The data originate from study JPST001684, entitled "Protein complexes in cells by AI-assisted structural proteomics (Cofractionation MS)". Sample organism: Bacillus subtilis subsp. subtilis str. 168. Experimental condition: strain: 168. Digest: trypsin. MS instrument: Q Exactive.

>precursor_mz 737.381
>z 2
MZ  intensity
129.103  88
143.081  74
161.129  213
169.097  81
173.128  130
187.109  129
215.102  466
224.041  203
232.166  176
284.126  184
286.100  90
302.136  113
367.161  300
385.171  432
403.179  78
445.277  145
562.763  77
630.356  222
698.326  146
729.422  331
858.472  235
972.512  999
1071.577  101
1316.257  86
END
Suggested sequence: not identified